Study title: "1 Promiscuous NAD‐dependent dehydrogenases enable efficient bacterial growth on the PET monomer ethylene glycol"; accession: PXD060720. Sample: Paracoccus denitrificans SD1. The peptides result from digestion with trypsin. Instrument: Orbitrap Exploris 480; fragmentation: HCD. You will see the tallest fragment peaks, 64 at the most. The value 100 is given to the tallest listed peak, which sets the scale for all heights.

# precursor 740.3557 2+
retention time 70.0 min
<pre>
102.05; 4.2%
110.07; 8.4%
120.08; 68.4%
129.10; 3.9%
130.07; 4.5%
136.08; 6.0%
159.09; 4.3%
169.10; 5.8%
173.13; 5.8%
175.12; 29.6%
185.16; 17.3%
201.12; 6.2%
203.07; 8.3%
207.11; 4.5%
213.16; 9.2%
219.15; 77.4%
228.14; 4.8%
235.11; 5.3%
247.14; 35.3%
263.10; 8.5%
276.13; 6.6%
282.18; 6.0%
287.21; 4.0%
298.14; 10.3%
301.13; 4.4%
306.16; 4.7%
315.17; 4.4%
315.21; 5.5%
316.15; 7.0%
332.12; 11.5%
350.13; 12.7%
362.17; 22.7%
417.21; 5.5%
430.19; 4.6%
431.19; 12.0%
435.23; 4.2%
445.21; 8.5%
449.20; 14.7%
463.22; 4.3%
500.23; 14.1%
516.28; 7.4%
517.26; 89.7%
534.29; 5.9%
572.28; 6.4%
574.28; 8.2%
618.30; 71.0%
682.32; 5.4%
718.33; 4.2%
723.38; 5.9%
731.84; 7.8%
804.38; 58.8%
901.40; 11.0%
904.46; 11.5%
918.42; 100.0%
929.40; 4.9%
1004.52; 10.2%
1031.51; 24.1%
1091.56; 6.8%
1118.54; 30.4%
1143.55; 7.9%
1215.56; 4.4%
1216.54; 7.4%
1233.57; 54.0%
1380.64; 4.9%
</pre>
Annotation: 175.12 [y1 +R], 306.16 [y2 +M], 517.26 [y4 +PN], 618.30 [y5 +T], 804.38 [y6 +W], 918.42 [y7 +N], 1031.51 [y8 +L], 1118.54 [y9 +S], 1233.57 [y10 +D], 1380.64 [y11 +F], 247.14 [b2 +VF], 362.17 [b3 +D], 449.20 [b4 +S], 500.23 [y4-17], 901.40 [y7-17], 1215.56 [y10-18], 1216.54 [y10-17], 431.19 [b4-18], 219.15 [a2], 731.84 [p-17(2+)], 173.13 [internal-SL-28], 201.12 [internal-SL], 203.07 [internal-DS], 228.14 [internal-LN], 235.11 [internal-FD-28], 263.10 [internal-FD], 298.14 [internal-DSL-18], 301.13 [internal-NW], 315.17 [internal-SLN], 316.15 [internal-DSL], 332.12 [internal-FDS-18], 350.13 [internal-FDS], 430.19 [internal-DSLN], 463.22 [internal-FDSL], 120.08 [Imm-F], 159.09 [Imm-W]
Plausible peptides: {"VFDSLNWTPNMR": "almost certain"}
PTMs: none
Molecular formula: C66H98N18O19S
Monoisotopic mass: 1478.6976 Da
Mass error: -0.5 ppm
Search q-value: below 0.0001
Protein: Pyruvate carboxylase (Pden_4144, A1B9L4)
Location: 644-655
Species: Paracoccus denitrificans
Measured neutral mass: 1478.697 Da